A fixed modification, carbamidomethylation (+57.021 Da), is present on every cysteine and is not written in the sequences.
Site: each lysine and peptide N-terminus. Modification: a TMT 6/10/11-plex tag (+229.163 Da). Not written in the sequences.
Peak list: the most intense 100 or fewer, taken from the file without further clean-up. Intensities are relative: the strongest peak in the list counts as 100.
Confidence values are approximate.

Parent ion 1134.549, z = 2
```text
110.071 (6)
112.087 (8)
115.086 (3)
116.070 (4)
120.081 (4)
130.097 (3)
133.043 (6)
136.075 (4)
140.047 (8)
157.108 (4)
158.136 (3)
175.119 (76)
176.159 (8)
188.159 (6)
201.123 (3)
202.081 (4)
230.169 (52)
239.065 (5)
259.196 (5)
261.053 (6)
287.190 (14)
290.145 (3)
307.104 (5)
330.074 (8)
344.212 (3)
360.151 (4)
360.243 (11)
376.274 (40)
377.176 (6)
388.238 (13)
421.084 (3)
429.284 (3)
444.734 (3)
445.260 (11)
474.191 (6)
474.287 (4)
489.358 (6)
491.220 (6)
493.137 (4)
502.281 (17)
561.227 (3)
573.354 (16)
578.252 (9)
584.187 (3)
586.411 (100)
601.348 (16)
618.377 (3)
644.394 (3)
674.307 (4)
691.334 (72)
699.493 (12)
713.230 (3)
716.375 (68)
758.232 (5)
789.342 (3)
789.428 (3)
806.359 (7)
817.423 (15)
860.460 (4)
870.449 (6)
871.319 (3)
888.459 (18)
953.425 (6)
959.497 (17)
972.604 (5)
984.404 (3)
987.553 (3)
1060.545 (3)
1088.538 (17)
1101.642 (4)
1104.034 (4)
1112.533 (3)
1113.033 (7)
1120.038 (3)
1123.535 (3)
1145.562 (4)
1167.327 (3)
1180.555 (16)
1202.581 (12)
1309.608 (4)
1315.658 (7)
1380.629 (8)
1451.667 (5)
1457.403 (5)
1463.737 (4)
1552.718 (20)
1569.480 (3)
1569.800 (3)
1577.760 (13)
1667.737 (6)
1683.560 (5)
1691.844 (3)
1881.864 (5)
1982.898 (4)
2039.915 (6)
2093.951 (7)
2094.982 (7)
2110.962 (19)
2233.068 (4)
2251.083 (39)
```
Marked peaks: y1 +R = 175.119 | y2 +D = 290.145 | y3 +S = 377.176 | y4 +N = 491.220 | y5 +S = 578.252 | y6 +I = 691.334 | y7 +D = 806.359 | y8 +F = 953.425 | y10 +GI = 1123.535 | y11 +G = 1180.555 | y12 +E = 1309.608 | y13 +A = 1380.629 | y14 +A = 1451.667 | y15 +T = 1552.718 | y16 +D = 1667.737 | b1 +G = 287.190 | b2 +T = 388.238 | b3 +G = 445.260 | b4 +G = 502.281 | b5 +V = 601.348 | b6 +D = 716.375 | b7 +T = 817.423 | b8 +A = 888.459 | b9 +A = 959.497 | b10 +E = 1088.538 | b11 +G = 1145.562 | b12 +G = 1202.581 | b13 +I = 1315.658 | b15 +FD = 1577.760 | y1-H2O = 157.108 | y3-NH3 = 360.151 | y4-NH3 = 474.191 | y5-NH3 = 561.227 | y6-NH3 = 674.307 | y7-NH3 = 789.342 | b8-H2O = 870.449 | a1 = 259.196 | a2 = 360.243 | a4 = 474.287 | a5 = 573.354 | a7 = 789.428 | a8 = 860.460 | a10 = 1060.545 | int. IS = 201.123 | int. SN = 202.081 | immonium R-NH3 = 112.087 | immonium F = 120.081 | tag ion = 230.169
Best match: GTGGVDTAAEGGIFDISNSDR
How sure: confident, 99%
Chemical formula: C91[13C]4H151N26[15N]O37
Backbone bonds with an ion: 20 of 20
Protein: Creatine kinase (NEMVEDRAFT_v1g239568, A7RNE1)
Position in protein: 304-324
Organism: Nematostella vectensis
Order not shown by the fragments: none

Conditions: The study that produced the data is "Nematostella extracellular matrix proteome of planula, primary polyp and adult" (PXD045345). This one is from Nematostella vectensis. The sample: material: decellularized mesoglea (extracellular matrix). Proteolysis was carried out with trypsin. Tandem mass spectra were obtained on Q Exactive.